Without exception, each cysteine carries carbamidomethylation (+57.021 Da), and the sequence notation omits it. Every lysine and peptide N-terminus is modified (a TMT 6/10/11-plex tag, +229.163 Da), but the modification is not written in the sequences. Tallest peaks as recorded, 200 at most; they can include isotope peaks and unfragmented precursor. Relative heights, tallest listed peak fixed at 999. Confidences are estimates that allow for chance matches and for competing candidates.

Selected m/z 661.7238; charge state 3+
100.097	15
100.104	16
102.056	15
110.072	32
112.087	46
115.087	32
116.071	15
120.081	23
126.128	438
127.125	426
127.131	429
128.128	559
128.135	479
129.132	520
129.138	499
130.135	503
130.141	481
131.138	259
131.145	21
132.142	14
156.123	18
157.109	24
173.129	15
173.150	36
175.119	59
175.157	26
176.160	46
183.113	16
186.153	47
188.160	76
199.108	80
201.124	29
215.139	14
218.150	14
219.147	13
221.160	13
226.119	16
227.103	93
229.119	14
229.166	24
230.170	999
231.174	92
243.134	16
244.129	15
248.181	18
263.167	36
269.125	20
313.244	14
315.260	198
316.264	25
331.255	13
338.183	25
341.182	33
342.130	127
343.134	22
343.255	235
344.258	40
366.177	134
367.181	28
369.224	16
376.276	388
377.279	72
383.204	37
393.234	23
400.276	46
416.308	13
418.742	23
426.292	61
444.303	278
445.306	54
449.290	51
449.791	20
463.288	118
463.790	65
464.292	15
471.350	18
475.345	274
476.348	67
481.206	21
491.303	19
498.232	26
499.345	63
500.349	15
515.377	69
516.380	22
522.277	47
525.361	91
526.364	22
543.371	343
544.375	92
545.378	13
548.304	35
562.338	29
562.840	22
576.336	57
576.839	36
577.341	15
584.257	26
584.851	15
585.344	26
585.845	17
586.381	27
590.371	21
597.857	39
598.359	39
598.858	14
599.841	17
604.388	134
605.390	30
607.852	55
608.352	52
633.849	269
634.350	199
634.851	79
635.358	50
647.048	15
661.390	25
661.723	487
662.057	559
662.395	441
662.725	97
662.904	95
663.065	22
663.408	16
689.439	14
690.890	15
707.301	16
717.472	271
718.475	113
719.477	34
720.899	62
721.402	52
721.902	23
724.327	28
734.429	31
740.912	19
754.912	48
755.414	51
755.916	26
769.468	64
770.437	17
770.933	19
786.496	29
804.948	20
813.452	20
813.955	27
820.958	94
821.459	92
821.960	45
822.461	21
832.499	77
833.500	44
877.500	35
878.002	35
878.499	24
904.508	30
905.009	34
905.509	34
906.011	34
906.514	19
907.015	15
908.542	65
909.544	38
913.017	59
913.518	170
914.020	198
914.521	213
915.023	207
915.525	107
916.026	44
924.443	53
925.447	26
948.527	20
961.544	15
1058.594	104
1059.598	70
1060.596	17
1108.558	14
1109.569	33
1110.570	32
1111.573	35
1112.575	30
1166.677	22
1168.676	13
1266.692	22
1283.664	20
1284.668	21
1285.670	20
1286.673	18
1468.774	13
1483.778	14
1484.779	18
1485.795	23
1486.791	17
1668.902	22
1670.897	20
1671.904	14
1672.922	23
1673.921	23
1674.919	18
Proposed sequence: ITVPERPEDLEVK (secure)
Matched intensity: 78%
Cleavages seen: 11 of 12
Source protein: Titin (Ttn, A2ASS6)
Termini: one end was not made by the enzyme
Order not shown by the fragments: P4-E5
Annotation: 102.056: Imm-E; 112.087: Imm-R-NH3; 126.128: tag reporter; 127.125: tag reporter; 127.131: tag reporter; 128.128: tag reporter; 128.135: tag reporter; 129.132: tag reporter; 129.138: tag reporter; 130.135: tag reporter; 130.141: tag reporter; 131.138: tag reporter; 131.145: tag reporter; 132.142: tag reporter isotope; 173.129: TV-CO internal; 183.113: TV-H2O internal; 199.108: PE-CO internal; 201.124: TV internal; 215.139: LE-CO internal; 227.103: PE internal; 229.119: DL internal; 230.170: tag ion; 231.174: tag ion isotope; 243.134: LE internal; 315.260: a1+; 316.264: a1+ isotope; 342.130: PED internal; 343.134: PED internal isotope; 343.255: b1+; 344.258: b1+ isotope; 376.276: y1+; 377.279: y1+ isotope; 383.204: PER internal; 416.308: a2+; 426.292: b2-H2O+; 444.303: b2+; 445.306: b2+ isotope; 463.288: b6++; 463.790: b6++ isotope; 464.292: b6++ 2nd isotope; 475.345: y2+; 476.348: y2+ isotope; 498.232: RPED internal; 515.377: a3+; 516.380: a3+ isotope; 525.361: b3-H2O+; 526.364: b3-H2O+ isotope; 543.371: b3+; 544.375: b3+ isotope; 545.378: b3+ 2nd isotope; 576.336: b8++; 576.839: b8++ isotope; 577.341: b8++ 2nd isotope; 584.257: PEDLE internal; 586.381: y3-H2O+; 604.388: y3+; 605.390: y3+ isotope; 607.852: y8++; 608.352: y8++ isotope; 633.849: b9++; 634.350: b9++ isotope; 634.851: b9++ 2nd isotope; 635.358: b9++ 3rd isotope; 661.723: p+++; 662.057: p+++ isotope; 662.395: p+++ 2nd isotope; 662.725: p+++ 3rd isotope; 717.472: y4+; 718.475: y4+ isotope; 719.477: y4+ 2nd isotope; 720.899: y10++; 721.402: y10++ isotope; 721.902: y10++ 2nd isotope; 724.327: PERPED internal; 754.912: b11++; 755.414: b11++ isotope; 755.916: b11++ 2nd isotope; 769.468: b5+; 770.437: y11++; 770.933: y11++ isotope; 820.958: y12++; 821.459: y12++ isotope; 821.960: y12++ 2nd isotope; 822.461: y12++ 3rd isotope; 832.499: y5+; 833.500: y5+ isotope; 908.542: b6-NH3+; 909.544: b6-NH3+ isotope; 961.544: y6+; 1058.594: y7+; 1059.598: y7+ isotope; 1060.596: y7+ 2nd isotope; 1266.692: b9+

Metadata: This one is from Mus musculus. The sample: strain: C57BL/6 background; material: tibialis anterior muscle; health: mixed: healthy and Duchenne muscular dystrophy models; time: 16 weeks of age; multiplexed genotypes: wild type, mdx, mdx52 (3 mice each); fraction: IEF fraction 45. The protease used was trypsin. Instrument: Q Exactive; fragmentation: HCD.